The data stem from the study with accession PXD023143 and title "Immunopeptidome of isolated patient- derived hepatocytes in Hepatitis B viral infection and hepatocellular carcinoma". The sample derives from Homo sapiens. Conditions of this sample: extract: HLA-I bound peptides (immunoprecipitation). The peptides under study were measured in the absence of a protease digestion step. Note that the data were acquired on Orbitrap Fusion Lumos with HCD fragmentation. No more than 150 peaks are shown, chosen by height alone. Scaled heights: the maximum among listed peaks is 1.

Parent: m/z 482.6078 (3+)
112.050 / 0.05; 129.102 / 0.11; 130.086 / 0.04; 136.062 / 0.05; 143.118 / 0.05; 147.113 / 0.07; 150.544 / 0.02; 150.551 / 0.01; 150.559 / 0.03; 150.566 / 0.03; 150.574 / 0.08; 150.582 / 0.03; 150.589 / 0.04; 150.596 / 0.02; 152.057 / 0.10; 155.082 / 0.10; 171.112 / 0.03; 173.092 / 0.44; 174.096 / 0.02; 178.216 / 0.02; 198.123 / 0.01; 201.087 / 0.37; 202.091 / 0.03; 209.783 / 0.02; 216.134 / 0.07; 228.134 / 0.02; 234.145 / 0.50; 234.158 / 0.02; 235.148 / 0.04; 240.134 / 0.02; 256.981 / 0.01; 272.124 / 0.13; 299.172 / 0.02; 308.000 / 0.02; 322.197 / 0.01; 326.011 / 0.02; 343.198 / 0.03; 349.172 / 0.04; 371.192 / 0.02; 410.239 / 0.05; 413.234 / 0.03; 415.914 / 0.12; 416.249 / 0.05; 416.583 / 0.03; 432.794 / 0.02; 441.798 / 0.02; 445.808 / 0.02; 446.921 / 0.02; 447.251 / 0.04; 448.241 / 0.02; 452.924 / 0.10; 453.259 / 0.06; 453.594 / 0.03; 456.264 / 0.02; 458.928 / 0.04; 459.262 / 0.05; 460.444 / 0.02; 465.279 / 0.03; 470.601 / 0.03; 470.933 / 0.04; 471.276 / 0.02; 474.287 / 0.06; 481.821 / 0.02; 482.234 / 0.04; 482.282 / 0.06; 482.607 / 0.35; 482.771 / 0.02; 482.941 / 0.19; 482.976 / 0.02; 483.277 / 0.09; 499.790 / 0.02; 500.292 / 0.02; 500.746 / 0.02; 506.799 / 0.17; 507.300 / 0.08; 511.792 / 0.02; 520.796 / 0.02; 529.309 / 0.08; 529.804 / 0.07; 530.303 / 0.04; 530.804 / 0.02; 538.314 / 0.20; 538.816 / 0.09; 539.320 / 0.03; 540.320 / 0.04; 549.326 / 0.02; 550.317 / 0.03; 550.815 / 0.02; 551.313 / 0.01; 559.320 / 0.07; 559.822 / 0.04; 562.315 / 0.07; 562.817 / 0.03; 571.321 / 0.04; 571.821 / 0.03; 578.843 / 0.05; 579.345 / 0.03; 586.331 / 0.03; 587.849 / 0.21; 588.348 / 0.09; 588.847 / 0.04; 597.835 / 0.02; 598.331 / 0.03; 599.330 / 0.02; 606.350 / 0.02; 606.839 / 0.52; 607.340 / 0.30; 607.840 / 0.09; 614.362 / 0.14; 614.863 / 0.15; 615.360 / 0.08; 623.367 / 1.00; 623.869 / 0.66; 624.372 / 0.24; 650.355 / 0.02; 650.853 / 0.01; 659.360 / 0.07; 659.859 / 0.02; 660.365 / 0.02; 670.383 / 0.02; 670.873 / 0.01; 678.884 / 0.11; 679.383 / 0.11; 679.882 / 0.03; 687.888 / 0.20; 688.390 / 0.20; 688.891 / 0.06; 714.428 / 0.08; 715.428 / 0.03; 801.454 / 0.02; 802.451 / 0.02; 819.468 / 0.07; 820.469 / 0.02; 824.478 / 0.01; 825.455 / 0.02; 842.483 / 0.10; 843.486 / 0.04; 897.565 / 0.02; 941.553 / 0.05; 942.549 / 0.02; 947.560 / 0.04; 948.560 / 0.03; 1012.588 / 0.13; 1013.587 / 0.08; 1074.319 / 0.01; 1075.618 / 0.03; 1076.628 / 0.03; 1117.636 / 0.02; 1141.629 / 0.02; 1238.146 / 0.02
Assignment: AEAVQKSRKVDSK, 99%
Molecular formula: C60H108N20O21
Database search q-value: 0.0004
Protein's organism: Homo sapiens
Order taken from the database: S7-K9
Explained peaks:
y11++ 623.367
y11++ iso1 623.869
b11++ 606.839
y2 234.145
a2 173.092
b2 201.087
prec+++ 482.607
b11++ iso1 607.340
y11++ iso2 624.372
y10++ 587.849
y12++ 687.888
y9++ 538.314
y12++ iso1 688.390
prec+++ iso1 482.941
y11-H2O++ iso1 614.863
y11-H2O++ 614.362
b3 272.124
y11+++ 415.914
y1-H2O 129.102
y12-H2O++ iso1 679.383
y12-H2O++ 678.884
b11++ iso2 607.840
y10++ iso1 588.348
prec+++ iso2 483.277
y9++ iso1 538.816
y9-H2O++ 529.309
y11-H2O++ iso2 615.360
y6-H2O 714.428
y1 147.113
y7 819.468
y2-H2O 216.134
y8++ 474.287
y12++ iso2 688.891
y11+++ iso1 416.249
y10-H2O++ 578.843
internal-AV-CO 143.118
y7++ 410.239
y12+++ iso1 459.262
y12+++ 458.928
y8 947.560
y10++ iso2 588.847
y2 iso1 235.148
y1-NH3 130.086
y3 349.172
b10-H2O++ 540.320
y8-H2O++ 465.279
y9 1075.618
y10-H2O++ iso1 579.345
b11-NH3++ 598.331
a4 343.198
internal-AV 171.112
y9 iso1 1076.628
y9++ iso2 539.320
y12-H2O++ iso2 679.882
y11+++ iso2 416.583
y6-H2O iso1 715.428
y8 iso1 948.560
b2 iso1 202.091
a2 iso1 174.096
y7 iso1 820.469
b10++ 549.326
b4 371.192
internal-AVQ 299.172
b12++ 650.355
internal-VQ 228.134
b9++ 499.790
y4 448.241
b11-H2O++ 597.835
y7-H2O 801.454
y7-H2O iso1 802.451
internal-QKSR 500.292
b12++ iso1 650.853